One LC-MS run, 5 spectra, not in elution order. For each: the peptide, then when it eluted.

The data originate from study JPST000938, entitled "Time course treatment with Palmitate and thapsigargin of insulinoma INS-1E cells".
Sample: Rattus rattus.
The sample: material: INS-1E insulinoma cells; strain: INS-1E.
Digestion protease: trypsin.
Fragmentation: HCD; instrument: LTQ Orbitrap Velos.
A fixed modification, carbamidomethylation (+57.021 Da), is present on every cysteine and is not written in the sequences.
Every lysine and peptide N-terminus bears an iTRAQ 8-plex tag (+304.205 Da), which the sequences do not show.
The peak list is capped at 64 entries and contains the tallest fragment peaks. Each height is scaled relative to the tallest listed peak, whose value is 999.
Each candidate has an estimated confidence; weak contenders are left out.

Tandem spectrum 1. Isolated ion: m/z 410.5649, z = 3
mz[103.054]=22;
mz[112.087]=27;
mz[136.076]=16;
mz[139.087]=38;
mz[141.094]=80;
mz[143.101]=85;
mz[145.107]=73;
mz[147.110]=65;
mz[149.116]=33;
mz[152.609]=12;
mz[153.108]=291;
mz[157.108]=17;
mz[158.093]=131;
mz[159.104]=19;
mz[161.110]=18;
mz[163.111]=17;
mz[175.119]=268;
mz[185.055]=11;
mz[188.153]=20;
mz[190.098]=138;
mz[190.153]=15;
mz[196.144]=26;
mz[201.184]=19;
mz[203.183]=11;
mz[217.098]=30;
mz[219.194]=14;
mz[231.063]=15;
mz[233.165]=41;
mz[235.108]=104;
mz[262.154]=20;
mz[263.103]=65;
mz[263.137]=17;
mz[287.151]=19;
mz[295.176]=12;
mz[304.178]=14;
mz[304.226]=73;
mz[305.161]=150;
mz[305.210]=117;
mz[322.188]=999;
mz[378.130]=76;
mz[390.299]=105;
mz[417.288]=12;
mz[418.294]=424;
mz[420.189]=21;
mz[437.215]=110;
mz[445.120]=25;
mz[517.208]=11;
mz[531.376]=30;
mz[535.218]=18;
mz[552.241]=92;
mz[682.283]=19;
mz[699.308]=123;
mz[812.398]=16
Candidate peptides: {"IIFDDFR": "99%"}
What each peak is:
imm R-NH3: 112.087
y1-H2O: 157.108
y1-NH3: 158.093
y1: 175.119
internal DD: 231.063
internal FD-CO: 235.108
internal FD: 263.103
y2-H2O: 304.178
y2-NH3: 305.161
tag ion: 305.210
y2: 322.188
internal FDD: 378.130
a1: 390.299
b1: 418.294
y3-NH3: 420.189
y3: 437.215
b2: 531.376
y4-NH3: 535.218
y4: 552.241
y5-NH3: 682.283
y5: 699.308
y6: 812.398
Recorded at 55.3 min

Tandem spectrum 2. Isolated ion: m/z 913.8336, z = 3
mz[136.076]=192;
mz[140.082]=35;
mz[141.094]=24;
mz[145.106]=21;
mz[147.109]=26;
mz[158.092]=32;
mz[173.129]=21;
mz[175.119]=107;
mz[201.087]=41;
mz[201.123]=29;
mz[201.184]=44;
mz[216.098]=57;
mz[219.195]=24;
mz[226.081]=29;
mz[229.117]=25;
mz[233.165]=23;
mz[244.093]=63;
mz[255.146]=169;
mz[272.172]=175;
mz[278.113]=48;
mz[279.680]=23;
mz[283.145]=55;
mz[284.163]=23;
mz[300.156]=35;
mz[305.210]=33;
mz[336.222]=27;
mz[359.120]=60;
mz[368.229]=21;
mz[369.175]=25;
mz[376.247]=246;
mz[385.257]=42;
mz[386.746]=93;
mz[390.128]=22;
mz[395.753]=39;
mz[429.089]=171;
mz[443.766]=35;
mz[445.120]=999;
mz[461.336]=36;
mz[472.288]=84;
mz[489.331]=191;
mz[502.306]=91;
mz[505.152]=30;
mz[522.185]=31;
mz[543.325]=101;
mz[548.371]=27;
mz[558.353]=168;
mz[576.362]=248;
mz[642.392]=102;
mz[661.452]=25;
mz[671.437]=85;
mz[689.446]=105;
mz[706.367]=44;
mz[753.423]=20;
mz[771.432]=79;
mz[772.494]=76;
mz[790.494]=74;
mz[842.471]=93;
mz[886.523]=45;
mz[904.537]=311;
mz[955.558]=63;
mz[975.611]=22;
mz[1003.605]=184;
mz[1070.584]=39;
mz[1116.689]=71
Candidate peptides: {"ALSITNVLFYNEDLAEVASLPR": "99%"}
What each peak is:
imm Y: 136.076
y1-NH3: 158.092
internal LS-CO: 173.129
y1: 175.119
internal AE: 201.087
internal LS: 201.123
internal TN: 216.098
internal NE-H2O: 226.081
internal DL: 229.117
internal NE: 244.093
y2-NH3: 255.146
y2: 272.172
internal YN: 278.113
internal DLA: 300.156
tag ion: 305.210
internal NED: 359.120
y3-NH3: 368.229
b1: 376.247
y3: 385.257
a2: 461.336
y4: 472.288
b2: 489.331
internal YNED: 522.185
y5: 543.325
a3: 548.371
b3-H2O: 558.353
b3: 576.362
y6: 642.392
a4: 661.452
b4-H2O: 671.437
b4: 689.446
y7-H2O: 753.423
y7: 771.432
b5-H2O: 772.494
b5: 790.494
y8: 842.471
b6-H2O: 886.523
b6: 904.537
y9: 955.558
a7: 975.611
b7: 1003.605
y10: 1070.584
b8: 1116.689
Recorded at 69.2 min

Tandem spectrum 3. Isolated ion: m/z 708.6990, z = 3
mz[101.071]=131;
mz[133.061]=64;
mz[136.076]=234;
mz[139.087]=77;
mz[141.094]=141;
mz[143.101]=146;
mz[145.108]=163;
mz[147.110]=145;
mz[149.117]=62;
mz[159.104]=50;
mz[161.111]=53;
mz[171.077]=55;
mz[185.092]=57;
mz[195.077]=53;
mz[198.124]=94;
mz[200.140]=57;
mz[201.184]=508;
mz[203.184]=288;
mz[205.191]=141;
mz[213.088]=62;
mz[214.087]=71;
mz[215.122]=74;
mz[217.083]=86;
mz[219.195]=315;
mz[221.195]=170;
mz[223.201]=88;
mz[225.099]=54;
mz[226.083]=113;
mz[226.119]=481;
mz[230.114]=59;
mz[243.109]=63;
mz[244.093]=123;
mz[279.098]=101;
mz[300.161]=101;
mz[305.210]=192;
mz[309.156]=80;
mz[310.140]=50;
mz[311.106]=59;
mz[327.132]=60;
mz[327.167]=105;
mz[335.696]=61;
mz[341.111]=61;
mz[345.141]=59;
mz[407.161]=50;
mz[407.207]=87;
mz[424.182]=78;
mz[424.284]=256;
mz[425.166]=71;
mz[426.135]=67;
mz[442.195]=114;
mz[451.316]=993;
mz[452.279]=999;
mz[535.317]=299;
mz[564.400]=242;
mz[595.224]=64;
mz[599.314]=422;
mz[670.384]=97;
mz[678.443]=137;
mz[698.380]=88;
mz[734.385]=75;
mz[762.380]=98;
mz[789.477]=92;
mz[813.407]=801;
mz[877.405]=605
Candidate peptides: {"FM(ox)YDPQTDQNIK": "99%"}
What each peak is:
imm Q: 101.071
imm Y: 136.076
tag ion: 305.210
internal PQT-H2O: 309.156
internal QTD-H2O: 327.132
internal PQT: 327.167
internal QTD: 345.141
a1: 424.284
internal M(ox)YD: 426.135
internal DPQT: 442.195
y1: 451.316
b1: 452.279
b2-CH4SO: 535.317
y2: 564.400
b2: 599.314
y3: 678.443
b3-CH4SO: 698.380
a3: 734.385
b3: 762.380
y4-NH3: 789.477
b4-CH4SO: 813.407
b4: 877.405
Recorded at 42.8 min

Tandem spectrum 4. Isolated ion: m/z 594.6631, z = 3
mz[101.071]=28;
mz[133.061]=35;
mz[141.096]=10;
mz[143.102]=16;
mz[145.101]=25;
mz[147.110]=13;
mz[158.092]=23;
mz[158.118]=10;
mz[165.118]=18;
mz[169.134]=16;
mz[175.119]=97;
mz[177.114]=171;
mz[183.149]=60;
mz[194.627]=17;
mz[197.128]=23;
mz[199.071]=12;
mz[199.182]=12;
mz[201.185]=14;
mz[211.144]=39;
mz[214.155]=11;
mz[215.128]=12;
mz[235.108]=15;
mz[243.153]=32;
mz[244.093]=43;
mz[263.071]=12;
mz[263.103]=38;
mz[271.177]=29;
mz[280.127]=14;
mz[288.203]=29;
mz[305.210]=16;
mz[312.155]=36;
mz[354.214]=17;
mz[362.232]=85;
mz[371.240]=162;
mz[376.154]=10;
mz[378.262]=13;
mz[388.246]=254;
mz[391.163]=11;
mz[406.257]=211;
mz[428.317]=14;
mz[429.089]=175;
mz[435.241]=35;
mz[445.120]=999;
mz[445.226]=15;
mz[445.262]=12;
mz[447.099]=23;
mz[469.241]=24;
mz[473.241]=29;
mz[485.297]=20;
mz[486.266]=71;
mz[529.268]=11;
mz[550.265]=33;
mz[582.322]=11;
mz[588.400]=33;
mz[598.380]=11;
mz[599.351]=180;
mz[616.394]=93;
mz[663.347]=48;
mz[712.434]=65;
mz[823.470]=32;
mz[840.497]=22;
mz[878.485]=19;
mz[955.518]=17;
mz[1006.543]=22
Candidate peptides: {"TPLFDQIIDM(ox)LR": "99%"}
What each peak is:
imm Q: 101.071
y1-NH3: 158.092
y1: 175.119
y2-NH3: 271.177
y2: 288.203
tag ion: 305.210
y3-CH4SO: 371.240
a1: 378.262
b1: 406.257
y3: 435.241
b2-H2O: 485.297
y4-CH4SO: 486.266
y4: 550.265
a3: 588.400
b3-H2O: 598.380
y5-CH4SO: 599.351
b3: 616.394
y5: 663.347
y6-CH4SO: 712.434
y7-CH4SO: 840.497
b5: 878.485
y8-CH4SO: 955.518
b6: 1006.543
Recorded at 67.5 min

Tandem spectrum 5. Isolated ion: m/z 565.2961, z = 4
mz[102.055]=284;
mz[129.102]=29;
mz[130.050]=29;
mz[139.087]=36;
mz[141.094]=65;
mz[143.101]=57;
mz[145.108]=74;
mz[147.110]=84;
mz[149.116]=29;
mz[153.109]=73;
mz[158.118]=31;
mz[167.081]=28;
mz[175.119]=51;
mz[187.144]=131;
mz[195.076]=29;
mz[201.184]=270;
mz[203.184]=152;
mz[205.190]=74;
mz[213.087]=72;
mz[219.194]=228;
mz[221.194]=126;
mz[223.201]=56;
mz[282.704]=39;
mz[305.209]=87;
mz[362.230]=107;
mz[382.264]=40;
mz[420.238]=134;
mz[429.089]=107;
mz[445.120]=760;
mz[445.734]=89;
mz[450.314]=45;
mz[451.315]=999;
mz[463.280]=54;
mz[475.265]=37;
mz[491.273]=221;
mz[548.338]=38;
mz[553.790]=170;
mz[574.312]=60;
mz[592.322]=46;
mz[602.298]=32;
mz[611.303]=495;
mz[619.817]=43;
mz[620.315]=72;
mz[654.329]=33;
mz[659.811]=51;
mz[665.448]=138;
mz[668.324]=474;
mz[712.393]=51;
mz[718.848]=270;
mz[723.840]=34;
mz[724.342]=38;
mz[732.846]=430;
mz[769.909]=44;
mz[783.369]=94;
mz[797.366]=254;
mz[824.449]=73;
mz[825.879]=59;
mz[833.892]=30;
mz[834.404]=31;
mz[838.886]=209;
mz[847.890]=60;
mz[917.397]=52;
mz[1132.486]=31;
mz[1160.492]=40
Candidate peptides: {"GETSGRVDDNEETIK": "99%"}
What each peak is:
imm E: 102.055
y2++: 282.704
tag ion: 305.209
b1: 362.230
y1: 451.315
a2: 463.280
b2: 491.273
b8++: 553.790
b3-H2O: 574.312
b3: 592.322
b9-H2O++: 602.298
b9++: 611.303
b10-NH3++: 659.811
y3: 665.448
b10++: 668.324
b11-H2O++: 723.840
b11-H2O++ iso1: 724.342
b11++: 732.846
b12++: 797.366
b13-H2O++: 838.886
b13++: 847.890
Recorded at 21.2 min